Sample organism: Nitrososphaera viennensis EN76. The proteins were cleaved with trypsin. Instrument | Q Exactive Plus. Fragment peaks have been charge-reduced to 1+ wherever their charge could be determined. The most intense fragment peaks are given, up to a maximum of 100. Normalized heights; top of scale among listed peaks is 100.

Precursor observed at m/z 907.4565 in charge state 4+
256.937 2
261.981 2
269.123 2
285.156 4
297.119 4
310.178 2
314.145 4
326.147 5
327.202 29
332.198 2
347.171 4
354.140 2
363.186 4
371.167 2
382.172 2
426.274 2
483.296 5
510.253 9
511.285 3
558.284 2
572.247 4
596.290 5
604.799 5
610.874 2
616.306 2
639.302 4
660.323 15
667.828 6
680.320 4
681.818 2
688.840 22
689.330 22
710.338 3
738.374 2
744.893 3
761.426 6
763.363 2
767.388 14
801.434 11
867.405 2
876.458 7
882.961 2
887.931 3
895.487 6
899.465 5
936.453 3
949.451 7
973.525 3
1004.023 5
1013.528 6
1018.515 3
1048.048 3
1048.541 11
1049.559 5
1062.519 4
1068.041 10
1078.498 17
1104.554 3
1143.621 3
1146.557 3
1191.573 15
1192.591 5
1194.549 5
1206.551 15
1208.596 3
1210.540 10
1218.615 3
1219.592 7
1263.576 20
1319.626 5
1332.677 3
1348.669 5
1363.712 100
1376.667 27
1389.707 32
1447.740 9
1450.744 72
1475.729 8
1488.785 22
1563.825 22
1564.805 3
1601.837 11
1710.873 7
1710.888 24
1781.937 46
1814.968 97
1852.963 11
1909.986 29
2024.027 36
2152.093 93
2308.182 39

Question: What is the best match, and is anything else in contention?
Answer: IPNSVLHDWEQGVGANGAAFLSPEELKKEFESK
Chance of being right: 99%

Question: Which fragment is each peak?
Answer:
* 285.16 = QGV internal
* 314.15 = ANGA internal
* 332.20 = AFL internal
* 347.17 = GAAF internal
* 363.19 = y3
* 510.25 = y4
* 511.29 = b5
* 596.29 = b10++
* 639.30 = y5
* 660.32 = b11++
* 680.32 = b12-NH3++
* 688.84 = b12++
* 738.37 = b13++
* 761.43 = b7
* 767.39 = y6
* 876.46 = b8
* 882.96 = y15-NH3++
* 887.93 = b17++
* 895.49 = y7
* 1004.02 = y18-NH3++
* 1048.05 = y19++
* 1062.52 = b9
* 1068.04 = y20-NH3++
* 1191.57 = b10
* 1218.62 = y23++
* 1319.63 = b11
* 1348.67 = a12
* 1363.71 = y11
* 1376.67 = b12
* 1447.74 = a13
* 1450.74 = y12
* 1475.73 = b13
* 1563.83 = y13
* 1710.89 = y14
* 1781.94 = y15
* 1852.96 = y16
* 1909.99 = y17
* 2024.03 = y18
* 2152.09 = y20
* 2308.18 = y22

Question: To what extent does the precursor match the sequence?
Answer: Referenced to the computed m/z of 907.4586, the error is -2.3 ppm.

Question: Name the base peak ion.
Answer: m/z: 1363.712 | Ion: y11 | Description: the last 11 residues (PEELKKEFESK), charge 1+

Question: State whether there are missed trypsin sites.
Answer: 2, after K27 and K28.